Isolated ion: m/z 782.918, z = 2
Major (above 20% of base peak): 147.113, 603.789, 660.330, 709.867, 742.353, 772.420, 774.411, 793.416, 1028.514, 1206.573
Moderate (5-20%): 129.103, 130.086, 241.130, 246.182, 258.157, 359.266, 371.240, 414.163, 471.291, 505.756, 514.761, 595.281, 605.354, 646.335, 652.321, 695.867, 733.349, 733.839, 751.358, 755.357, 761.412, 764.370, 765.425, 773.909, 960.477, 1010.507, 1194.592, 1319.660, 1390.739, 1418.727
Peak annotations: 603.789 -> b11^2 | 660.330 -> b12^2 | 793.416 -> b7 | 1206.573 -> b11 | 774.411 -> p-17^2 | 147.113 -> y1 | 709.867 -> b13^2 | 772.420 -> y7 | 129.103 -> y1-18 | 414.163 -> internal PSND | 765.425 -> a7 | 1319.660 -> b12 | 246.182 -> y2 | 605.354 -> b5 | 359.266 -> y3 | 773.909 -> p-18^2 | 1418.727 -> b13 | 130.086 -> y1-17 | 371.240 -> b3 | 258.157 -> b2 | 960.477 -> y9 | 241.130 -> b2-17 | 1194.592 -> y11 | 595.281 -> b11-17^2
Putative peptide: TRLPHGMPSNDLVK, probability 50% or TRLPHGMPSNDIVK, probability 50%
The sequence fits with Ile and with Leu.
Measured neutral mass: 1563.821 Da

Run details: The study's record names Nitratidesulfovibrio vulgaris str. Hildenborough and Methanococcus maripaludis S2. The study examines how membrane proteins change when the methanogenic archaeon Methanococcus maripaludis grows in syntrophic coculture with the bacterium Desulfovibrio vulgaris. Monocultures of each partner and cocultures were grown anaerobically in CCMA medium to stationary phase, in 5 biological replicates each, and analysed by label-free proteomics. Conditions of this sample: treatment: monoculture; material: whole cells; medium: CCMA medium, anaerobic, 37 °C; time: stationary phase. Proteolysis was carried out with trypsin. Tandem mass spectra were obtained on Orbitrap Exploris 480 by means of HCD fragmentation.